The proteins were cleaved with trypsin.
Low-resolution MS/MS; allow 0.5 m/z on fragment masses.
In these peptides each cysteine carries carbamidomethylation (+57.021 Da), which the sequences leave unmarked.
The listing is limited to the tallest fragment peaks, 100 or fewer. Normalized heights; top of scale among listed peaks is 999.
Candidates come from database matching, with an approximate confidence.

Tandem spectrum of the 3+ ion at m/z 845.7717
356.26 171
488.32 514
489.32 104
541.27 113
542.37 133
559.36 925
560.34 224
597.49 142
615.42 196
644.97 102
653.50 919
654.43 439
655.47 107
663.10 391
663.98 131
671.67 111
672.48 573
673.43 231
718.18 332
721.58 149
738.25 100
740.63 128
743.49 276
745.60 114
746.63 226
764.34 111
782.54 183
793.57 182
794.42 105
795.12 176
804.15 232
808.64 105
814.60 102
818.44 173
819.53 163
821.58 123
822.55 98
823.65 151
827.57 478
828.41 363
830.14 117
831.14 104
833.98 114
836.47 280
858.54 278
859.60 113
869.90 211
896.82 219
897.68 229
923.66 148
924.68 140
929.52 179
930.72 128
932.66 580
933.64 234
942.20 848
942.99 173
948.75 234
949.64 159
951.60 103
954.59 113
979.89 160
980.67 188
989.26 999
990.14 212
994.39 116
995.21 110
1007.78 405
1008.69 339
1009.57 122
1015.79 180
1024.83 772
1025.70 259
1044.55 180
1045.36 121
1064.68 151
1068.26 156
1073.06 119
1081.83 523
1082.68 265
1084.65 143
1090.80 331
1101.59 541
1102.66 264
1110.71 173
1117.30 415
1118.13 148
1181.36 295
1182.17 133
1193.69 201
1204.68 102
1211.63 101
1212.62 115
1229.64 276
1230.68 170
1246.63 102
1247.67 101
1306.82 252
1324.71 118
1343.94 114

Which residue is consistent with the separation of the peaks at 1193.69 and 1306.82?
The separation is 113.13, consistent with leucine or isoleucine (L/I) at residue mass 113.08.

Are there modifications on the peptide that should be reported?
Nope.

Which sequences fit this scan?
KAGVPTVPGSEGLIQGDADAIANAQR
Probability correct: 99%
Could also be: none close

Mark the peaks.
488.32 y4 | 559.36 y5 | 672.48 y6 | 743.49 y7 | 858.54 y8 | 929.52 y9 | 1044.55 y10 | 1101.59 y11 | 1229.64 y12 | 821.58 y16^2 | 942.20 y19^2 | 1090.80 y22^2 | 356.26 b4 | 653.50 b7 | 1193.69 b13 | 597.49 b13^2 | 1306.82 b14 | 718.18 b15^2 | 746.63 b16^2 | 804.15 b17^2 | 932.66 b20^2 | 989.26 b21^2 | 1024.83 b22^2 | 1081.83 b23^2 | 1117.30 b24^2 | 1181.36 b25^2 | 542.37 y5-17 | 1211.63 y12-18 | 1212.62 y12-17 | 489.32 y4 M+1 | 560.34 y5 M+1 | 654.43 b7 M+1 | 673.43 y6 M+1 | 859.60 y8 M+1 | 1045.36 y10 M+1 | 1102.66 y11 M+1 | 1230.68 y12 M+1

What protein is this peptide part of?
Biotin carboxylase (CHLRE_08g359350v5, A0A2K3DGE7), residues 167 to 192.

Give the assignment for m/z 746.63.
That peak, m/z 746.63, is b16^2: the first 16 residues (KAGVPTVPGSEGLIQG), charge 2+.

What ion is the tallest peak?
Assignment for m/z 989.26: b21^2, i.e. the first 21 residues (KAGVPTVPGSEGLIQGDADAI), charge 2+.

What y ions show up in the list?
y4, y5, y6, y7, y8, y9, y10, y11, y12, y16, y19 and y22.